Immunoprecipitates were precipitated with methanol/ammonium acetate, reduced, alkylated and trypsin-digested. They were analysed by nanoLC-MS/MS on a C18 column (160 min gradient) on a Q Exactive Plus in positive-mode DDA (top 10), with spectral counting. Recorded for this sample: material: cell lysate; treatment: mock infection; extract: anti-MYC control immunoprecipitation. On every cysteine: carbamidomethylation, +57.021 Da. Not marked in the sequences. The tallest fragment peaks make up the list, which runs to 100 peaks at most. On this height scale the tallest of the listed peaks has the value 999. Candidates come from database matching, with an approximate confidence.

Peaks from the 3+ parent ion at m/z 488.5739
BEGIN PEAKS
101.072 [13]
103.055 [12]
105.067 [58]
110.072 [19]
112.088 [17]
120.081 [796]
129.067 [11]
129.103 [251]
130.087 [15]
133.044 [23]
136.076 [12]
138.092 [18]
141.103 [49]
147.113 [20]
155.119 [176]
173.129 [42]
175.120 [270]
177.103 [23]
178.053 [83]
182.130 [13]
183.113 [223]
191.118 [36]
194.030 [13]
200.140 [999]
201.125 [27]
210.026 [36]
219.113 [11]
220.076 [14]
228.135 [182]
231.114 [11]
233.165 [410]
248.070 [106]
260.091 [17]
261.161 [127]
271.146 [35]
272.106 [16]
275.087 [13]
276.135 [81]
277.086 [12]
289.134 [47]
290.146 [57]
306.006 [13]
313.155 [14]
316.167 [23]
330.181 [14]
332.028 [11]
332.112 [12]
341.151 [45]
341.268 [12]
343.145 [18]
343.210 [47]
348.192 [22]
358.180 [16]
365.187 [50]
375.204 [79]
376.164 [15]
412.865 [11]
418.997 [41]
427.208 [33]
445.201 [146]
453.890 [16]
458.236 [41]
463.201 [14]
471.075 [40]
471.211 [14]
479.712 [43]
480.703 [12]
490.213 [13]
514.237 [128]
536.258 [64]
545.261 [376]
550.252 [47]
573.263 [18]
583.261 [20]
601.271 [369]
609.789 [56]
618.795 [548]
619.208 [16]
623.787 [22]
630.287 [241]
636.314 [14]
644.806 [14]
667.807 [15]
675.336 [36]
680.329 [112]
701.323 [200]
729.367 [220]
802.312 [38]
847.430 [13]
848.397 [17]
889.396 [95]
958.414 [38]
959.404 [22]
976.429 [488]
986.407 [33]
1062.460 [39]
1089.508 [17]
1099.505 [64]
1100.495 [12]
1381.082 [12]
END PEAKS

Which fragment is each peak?
y1 +R at 175.120, y2 +D at 290.146, y3 +H at 427.208, y4 +S at 514.237, y5 +S at 601.271, y6 +K at 729.367, y6^2+ at 365.187, y7 +C at 889.396, y7^2+ at 445.201, y8 +S at 976.429, y9 +I at 1089.508, y9^2+ at 545.261, y10^2+ +F at 618.795, y10^3+ at 412.865, y11^2+ +L at 675.336, b2 +NL at 228.135, b3 +F at 375.204, y5-18 at 583.261, y8-18 at 958.414, y8-17 at 959.404, y8-18^2+ at 479.712, y9-18^2+ at 536.258, y10-18^2+ at 609.789, b3-17 at 358.180, a2 at 200.140, internal IS-28 at 173.129, internal IS-18 at 183.113, internal IS at 201.125, internal SC-28 at 220.076, internal LF-28 at 233.165, internal SC at 248.070, internal LF at 261.161, internal CK at 289.134, internal FIS-18 at 330.181, internal FIS at 348.192, internal SCK at 376.164, internal SCKS at 463.201, imm(H) at 110.072, imm(R-17) at 112.088, imm(F) at 120.081, imm(C(cam)) at 133.044

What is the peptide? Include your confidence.
NLFISCKSSHDR
Posterior probability: 0.99
Other candidates: none found